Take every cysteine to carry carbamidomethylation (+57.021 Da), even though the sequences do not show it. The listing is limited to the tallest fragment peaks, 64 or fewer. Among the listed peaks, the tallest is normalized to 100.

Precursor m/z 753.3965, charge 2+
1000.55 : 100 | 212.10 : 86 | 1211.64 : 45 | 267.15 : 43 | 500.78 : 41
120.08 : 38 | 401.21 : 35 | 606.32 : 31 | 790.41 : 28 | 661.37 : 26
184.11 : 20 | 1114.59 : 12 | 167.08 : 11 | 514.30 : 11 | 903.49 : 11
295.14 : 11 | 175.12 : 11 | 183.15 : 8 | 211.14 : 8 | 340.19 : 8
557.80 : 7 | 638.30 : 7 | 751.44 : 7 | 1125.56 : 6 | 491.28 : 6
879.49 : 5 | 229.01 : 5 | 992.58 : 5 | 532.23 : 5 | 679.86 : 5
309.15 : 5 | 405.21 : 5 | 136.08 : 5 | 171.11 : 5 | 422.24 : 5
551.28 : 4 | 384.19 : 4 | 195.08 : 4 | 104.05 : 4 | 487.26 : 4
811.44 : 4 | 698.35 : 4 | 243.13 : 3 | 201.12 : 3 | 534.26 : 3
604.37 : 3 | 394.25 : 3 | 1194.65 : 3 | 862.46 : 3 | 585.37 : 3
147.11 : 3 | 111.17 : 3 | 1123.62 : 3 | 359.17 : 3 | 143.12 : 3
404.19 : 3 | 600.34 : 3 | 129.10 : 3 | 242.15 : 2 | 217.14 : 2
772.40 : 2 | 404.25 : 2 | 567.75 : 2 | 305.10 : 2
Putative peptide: FFPNPLEFIPER
Match confidence: 99%
Lower-ranked matches: -
Mods: none | Elemental formula: C74H104N16O18 | Precursor mass error: +4.6 ppm | Explained intensity: 82% | Cleavages seen: 10 of 11 | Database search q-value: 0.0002 | Protein match: Cytochrome P450 (PSYICH_LOCUS8991, A0A9P0CV97) | Location: 411-422 | Taxon: Psylliodes chrysocephalus | Precursor neutral mass: 1504.778 Da
Identified fragments: 120.08 [imm. F]; 175.12 [y(1)]; 183.15 [internal PL-CO]; 184.11 [internal PN-CO]; 211.14 [internal PL]; 212.10 [internal PN]; 243.13 [internal LE]; 267.15 [a(2)]; 295.14 [b(2)]; 309.15 [internal PNP]; 340.19 [internal PLE]; 359.17 [internal FPN]; 384.19 [y(3)-NH3]; 401.21 [y(3)]; 422.24 [internal PNPL]; 487.26 [internal PLEF]; 500.78 [y(8)^2]; 514.30 [y(4)]; 551.28 [internal PNPLE]; 557.80 [y(9)^2]; 600.34 [internal PLEFI]; 606.32 [y(10)^2]; 661.37 [y(5)]; 679.86 [y(11)^2]; 698.35 [internal PNPLEF]; 772.40 [y(6)-H2O]; 790.41 [y(6)]; 903.49 [y(7)]; 1000.55 [y(8)]; 1114.59 [y(9)]; 1211.64 [y(10)]

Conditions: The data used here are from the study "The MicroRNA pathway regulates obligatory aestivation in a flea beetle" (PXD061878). Source organism: Psylliodes chrysocephalus. Conditions of this sample: material: whole body, adult females (pool of 4). Protease used: trypsin. Data were collected with HCD fragmentation on Q Exactive.